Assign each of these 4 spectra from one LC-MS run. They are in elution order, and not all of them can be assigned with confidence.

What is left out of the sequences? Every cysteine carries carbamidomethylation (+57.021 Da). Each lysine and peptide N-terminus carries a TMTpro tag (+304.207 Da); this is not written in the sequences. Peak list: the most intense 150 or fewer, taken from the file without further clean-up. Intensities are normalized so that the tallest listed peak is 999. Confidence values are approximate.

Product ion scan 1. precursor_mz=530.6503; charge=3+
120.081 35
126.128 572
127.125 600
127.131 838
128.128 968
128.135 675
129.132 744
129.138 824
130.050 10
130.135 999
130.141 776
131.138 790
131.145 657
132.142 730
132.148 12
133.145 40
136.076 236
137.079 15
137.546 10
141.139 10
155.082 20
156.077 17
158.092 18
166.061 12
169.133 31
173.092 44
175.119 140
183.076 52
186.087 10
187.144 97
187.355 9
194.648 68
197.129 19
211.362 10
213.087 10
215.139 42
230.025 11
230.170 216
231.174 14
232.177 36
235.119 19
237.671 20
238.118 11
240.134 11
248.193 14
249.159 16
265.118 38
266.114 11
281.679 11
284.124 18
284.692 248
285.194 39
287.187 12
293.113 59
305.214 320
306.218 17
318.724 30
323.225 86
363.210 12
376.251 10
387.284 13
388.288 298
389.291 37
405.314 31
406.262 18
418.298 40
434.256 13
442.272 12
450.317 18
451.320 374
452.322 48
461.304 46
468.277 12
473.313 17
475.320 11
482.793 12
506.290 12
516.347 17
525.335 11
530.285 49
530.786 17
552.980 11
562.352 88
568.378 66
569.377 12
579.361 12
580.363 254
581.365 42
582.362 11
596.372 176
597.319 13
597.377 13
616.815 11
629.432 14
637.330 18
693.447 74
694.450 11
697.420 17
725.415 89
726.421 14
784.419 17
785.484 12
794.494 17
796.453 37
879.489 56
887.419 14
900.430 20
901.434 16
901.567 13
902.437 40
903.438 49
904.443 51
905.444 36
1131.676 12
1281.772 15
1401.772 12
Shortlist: not identified

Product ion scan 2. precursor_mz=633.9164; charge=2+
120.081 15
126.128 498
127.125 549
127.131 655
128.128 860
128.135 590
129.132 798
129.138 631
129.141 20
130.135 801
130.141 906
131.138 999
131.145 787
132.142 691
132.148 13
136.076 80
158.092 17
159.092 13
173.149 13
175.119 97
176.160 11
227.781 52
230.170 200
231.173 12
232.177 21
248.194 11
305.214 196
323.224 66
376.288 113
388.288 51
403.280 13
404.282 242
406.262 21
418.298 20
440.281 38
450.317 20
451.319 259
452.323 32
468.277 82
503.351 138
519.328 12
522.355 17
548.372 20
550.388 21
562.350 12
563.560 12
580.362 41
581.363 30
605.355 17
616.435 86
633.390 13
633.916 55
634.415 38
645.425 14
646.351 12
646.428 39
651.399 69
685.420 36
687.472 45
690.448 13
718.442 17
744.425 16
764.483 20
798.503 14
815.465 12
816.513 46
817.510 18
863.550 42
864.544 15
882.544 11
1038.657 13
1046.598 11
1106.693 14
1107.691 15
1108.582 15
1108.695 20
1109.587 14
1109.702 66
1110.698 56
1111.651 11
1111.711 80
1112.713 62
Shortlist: unknown

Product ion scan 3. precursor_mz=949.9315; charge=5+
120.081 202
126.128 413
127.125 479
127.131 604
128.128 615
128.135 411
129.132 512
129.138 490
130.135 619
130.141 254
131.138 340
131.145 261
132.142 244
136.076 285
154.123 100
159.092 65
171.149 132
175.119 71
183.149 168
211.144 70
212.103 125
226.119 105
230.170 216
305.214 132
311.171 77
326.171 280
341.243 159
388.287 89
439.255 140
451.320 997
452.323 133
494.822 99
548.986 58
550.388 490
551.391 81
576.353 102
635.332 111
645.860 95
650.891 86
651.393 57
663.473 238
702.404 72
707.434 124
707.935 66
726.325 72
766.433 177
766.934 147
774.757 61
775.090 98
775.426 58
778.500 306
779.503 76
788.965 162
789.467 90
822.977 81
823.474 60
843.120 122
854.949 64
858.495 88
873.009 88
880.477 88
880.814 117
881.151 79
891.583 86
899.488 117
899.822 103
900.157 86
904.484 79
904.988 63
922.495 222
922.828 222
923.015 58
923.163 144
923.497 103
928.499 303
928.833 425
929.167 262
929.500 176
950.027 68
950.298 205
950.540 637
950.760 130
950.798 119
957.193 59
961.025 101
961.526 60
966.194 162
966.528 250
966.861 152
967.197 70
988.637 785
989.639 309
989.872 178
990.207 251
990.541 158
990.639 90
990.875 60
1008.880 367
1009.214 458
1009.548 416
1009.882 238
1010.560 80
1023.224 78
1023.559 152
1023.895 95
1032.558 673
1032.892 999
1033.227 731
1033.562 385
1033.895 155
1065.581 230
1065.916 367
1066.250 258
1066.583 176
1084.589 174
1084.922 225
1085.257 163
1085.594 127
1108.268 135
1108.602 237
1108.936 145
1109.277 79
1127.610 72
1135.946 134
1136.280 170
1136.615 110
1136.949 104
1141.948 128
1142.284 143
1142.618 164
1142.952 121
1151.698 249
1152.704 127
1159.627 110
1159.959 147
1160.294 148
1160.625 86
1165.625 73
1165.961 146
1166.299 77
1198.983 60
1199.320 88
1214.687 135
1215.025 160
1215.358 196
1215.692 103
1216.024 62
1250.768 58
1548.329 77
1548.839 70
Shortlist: no confident match

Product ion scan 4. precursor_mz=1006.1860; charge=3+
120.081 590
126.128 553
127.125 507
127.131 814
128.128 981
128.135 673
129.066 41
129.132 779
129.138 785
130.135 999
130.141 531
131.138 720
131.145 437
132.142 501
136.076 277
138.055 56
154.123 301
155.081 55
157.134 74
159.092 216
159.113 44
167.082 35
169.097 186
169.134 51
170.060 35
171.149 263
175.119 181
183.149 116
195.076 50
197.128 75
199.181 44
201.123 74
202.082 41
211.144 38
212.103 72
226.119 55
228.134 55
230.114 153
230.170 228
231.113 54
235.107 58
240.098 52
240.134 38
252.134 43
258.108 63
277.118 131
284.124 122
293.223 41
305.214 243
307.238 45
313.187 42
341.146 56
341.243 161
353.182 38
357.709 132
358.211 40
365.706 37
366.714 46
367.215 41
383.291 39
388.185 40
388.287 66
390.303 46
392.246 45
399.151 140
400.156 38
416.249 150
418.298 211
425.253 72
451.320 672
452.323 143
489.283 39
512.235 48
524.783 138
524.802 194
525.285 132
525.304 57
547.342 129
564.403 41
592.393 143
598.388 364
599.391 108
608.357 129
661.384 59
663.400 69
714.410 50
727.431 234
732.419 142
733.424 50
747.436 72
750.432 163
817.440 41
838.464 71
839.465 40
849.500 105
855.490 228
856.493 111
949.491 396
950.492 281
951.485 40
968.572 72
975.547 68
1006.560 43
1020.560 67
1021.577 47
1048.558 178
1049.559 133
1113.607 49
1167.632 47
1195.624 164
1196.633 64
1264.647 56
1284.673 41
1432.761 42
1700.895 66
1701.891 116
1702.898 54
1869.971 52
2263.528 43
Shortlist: unidentified
Seems to contain ions of: IEGGSSNVFSMFEQTQIQEFK [z=3] - y_1 (451.320), b_2 (547.342), y_2 (598.388), b_4 (661.384), y_3 (727.431), y_4 (855.490), b_7 (949.491), y_5 (968.572), b_8 (1048.558), b_9 (1195.624)

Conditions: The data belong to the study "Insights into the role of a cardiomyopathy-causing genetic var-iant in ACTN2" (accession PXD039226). The sample under study is from Mus musculus. The study asks how the cardiomyopathy-causing Actn2 p.Met228Thr missense variant affects the developing heart, using homozygous mouse embryos, which die before birth. Ventricles from wild-type and homozygous E15.5 embryos (6 per group) were compared by TMT-labelled quantitative proteomics, multiplexed in a single run. Sample conditions: strain: C57BL/6J; material: embryonic heart ventricle; time: embryonic day 15.5; multiplexed genotypes: wild type and homozygous Actn2 p.Met228Thr (6 each). Digestion: trypsin. Mass spectrometer: Q Exactive HF.